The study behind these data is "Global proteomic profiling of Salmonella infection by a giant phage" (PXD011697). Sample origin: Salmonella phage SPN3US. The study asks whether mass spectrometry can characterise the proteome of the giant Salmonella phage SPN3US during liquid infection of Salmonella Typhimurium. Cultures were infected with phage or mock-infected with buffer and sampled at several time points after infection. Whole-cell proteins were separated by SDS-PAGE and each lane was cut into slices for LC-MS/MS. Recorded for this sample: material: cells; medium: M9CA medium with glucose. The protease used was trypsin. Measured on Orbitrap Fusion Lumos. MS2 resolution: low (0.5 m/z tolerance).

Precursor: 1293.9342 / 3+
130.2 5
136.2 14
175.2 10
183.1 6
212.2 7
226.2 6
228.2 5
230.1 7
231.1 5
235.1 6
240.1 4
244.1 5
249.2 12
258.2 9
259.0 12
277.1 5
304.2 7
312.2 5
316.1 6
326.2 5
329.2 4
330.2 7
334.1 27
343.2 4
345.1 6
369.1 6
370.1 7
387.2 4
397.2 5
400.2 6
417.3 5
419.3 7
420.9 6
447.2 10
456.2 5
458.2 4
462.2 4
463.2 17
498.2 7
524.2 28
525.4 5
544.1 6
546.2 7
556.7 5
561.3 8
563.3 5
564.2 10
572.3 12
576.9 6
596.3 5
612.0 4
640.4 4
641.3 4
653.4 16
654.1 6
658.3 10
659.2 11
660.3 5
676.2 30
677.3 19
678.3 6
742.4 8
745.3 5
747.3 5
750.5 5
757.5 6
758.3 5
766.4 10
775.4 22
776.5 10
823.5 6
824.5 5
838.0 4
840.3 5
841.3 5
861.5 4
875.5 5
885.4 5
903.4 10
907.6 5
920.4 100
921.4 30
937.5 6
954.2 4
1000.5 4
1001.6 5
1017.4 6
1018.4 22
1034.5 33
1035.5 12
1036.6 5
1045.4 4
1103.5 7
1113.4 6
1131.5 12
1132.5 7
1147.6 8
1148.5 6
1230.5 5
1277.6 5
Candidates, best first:
* (+42.01)-AYGINDVQDIVYNPSYDTLYQEELNPGLEGYER	85%
* another sequence or form	15%
Elemental formula: C173H251N41O61; Mass error: +0.2 ppm; Share of listed intensity explained: 56%; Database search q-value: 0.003; Stretches of unproven order: A1-Y2, Y12-E23, G30-Y31
Peak identities:
y1 +R: 175.2
y2 +E: 304.2
y4 +GY: 524.2
y5 +E: 653.4
y6 +L: 766.4
y7 +G: 823.5
y8 +P: 920.4
y9 +N: 1034.5
y10 +L: 1147.6
b2 +(+42.01)-AY: 277.1
b3 +G: 334.1
b4 +I: 447.2
b5 +N: 561.3
b6 +D: 676.2
b7 +V: 775.4
b8 +Q: 903.4
b9 +D: 1018.4
b10 +I: 1131.5
b11 +V: 1230.5
y9-NH3: 1017.4
b2-H2O: 259.0
b3-H2O: 316.1
b6-H2O: 658.3
b6-NH3: 659.2
b8-H2O: 885.4
b9-H2O: 1000.5
imm(Y): 136.2
y4 isotope: 525.4
b6-NH3 isotope: 660.3
b7 isotope: 776.5
y8 isotope: 921.4
y9 isotope: 1035.5
b10 isotope: 1132.5
y10 isotope: 1148.5